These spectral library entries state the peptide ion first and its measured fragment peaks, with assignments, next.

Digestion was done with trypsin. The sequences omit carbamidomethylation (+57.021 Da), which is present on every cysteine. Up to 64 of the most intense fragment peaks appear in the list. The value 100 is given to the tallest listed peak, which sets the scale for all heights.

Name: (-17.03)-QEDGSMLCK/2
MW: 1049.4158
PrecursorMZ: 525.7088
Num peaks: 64
84.050 43
84.085 33
86.099 33 L/I immonium
101.074 11 Q immonium
101.112 11
102.058 11 E immonium
104.056 22 M immonium
105.064 11
110.068 22
110.076 22
120.078 11
129.067 11
129.103 33 y1-H2O
130.086 11 y1-NH3
130.095 22
131.119 11
133.043 33 C(cam) immonium
136.077 22
147.115 33 y1
156.119 11
167.085 43
173.059 22
175.124 22
179.048 22
181.061 11
182.052 11
184.110 11
191.082 11
195.074 22
195.090 22
196.067 11
198.091 11
202.085 11
211.087 11
213.089 22 a2
216.096 33
227.091 22
238.085 22
241.084 78 b2
241.139 22
242.075 33
246.131 22
260.096 22
271.126 22
271.180 22
274.127 22
288.199 100
289.125 22
290.107 22
290.116 22 y2-NH3
307.147 89 y2
338.096 22 b3-H2O
338.112 22
356.116 43 b3
390.156 22
418.144 22
420.227 33 y3
464.124 33
482.136 57 b5-H2O
500.163 22 b5
550.305 22
551.266 33 y4
695.305 22
695.335 22 y6
Estimated confidence: 99%